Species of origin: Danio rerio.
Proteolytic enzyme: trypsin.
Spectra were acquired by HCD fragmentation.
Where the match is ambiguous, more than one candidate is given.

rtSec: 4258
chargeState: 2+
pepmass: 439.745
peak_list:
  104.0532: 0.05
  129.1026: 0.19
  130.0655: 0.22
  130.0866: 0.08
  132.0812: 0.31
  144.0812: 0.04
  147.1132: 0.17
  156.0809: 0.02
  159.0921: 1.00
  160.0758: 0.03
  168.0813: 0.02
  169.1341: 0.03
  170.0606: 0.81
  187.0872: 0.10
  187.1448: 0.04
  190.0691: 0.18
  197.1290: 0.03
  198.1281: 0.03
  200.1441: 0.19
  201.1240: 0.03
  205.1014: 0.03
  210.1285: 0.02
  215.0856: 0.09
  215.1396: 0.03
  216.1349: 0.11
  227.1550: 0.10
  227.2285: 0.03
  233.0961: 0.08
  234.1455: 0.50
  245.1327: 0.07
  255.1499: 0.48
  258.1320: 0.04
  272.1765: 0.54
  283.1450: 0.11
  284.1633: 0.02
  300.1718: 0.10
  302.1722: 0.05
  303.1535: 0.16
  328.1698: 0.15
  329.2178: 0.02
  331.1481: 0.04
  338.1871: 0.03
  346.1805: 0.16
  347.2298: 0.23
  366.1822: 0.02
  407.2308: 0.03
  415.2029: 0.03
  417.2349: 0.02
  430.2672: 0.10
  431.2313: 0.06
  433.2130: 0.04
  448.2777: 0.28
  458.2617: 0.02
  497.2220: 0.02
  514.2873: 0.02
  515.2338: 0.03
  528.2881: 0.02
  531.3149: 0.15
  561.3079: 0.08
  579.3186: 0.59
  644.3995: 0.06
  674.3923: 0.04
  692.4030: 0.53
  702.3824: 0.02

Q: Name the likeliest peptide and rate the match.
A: WLMTLSK (99%)

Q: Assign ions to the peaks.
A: immonium M (104.0532), y1-H2O (129.1026), y1-NH3 (130.0866), y1 (147.1132), immonium W (159.0921), internal-TL-CO (187.1448), internal-TL-H2O (197.1290), internal-LS (201.1240), internal-MT-CO (205.1014), internal-MT-H2O (215.0856), internal-TL (215.1396), y2-H2O (216.1349), internal-MT (233.0961), y2 (234.1455), internal-LM (245.1327), a2 (272.1765), internal-TLS-H2O (284.1633), b2 (300.1718), internal-TLS (302.1722), internal-LMT-H2O (328.1698), y3-H2O (329.2178), internal-LMT (346.1805), y3 (347.2298), y4-H2O (430.2672), p-NH3++ (431.2313), internal-MTLS (433.2130), y4 (448.2777), y5-H2O (561.3079), y5 (579.3186), y6-H2O (674.3923), y6 (692.4030)

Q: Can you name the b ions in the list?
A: b2.

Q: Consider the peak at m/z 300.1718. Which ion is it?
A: The peak at m/z 300.1718 comes from b2, that is, the first 2 residues (WL), charge 1+.

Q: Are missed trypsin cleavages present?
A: Missed cleavages: none.